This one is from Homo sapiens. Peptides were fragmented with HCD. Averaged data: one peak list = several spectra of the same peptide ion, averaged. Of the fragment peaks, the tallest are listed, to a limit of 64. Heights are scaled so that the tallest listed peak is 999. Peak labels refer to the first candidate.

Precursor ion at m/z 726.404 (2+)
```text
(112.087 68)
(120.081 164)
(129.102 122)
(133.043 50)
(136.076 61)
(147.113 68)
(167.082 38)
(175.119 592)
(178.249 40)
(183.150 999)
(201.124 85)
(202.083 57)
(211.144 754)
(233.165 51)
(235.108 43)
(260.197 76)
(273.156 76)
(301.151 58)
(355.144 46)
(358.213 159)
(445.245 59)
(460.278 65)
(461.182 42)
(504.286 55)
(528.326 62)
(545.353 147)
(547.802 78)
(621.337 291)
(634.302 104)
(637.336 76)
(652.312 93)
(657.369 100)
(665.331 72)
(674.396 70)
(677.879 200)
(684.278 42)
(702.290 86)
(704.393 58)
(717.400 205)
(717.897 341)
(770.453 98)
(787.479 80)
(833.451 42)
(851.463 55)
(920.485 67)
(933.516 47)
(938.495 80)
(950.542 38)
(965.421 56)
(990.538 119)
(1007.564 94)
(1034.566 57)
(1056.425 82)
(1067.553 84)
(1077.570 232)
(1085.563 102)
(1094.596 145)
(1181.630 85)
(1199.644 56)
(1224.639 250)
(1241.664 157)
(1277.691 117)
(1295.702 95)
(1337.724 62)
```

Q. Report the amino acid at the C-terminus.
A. The residue is arginine (R).

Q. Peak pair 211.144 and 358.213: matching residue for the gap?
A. The interval measures 147.069 and matches phenylalanine (F), residue mass 147.068.

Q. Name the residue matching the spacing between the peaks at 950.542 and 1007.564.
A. A gap of 57.022 fits glycine (G), residue mass 57.021.

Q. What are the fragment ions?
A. 175.119 [y1], 545.353 [y4], 674.396 [y5], 787.479 [y6], 950.542 [y7], 1007.564 [y8], 504.286 [y8²⁺], 1094.596 [y9], 547.802 [y9²⁺], 1241.664 [y10], 621.337 [y10²⁺], 677.879 [y11²⁺], 211.144 [b2], 358.213 [b3], 445.245 [b4], 665.331 [b6], 1277.691 [b11], 528.326 [y4-NH3], 657.369 [y5-NH3], 770.453 [y6-NH3], 933.516 [y7-NH3], 990.538 [y8-NH3], 1077.570 [y9-NH3], 1224.639 [y10-NH3], 1337.724 [y11-NH3], 183.150 [a2], 637.336 [a6], 717.400 [p-H2O²⁺], 717.897 [p-NH3²⁺], 235.108 [internal-FS], 112.087 [imm. R-NH3], 120.081 [imm. F], 136.076 [imm. Y]

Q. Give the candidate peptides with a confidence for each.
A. PLFSGYIETLRR
Assignment confidence: 99%
Other contenders: -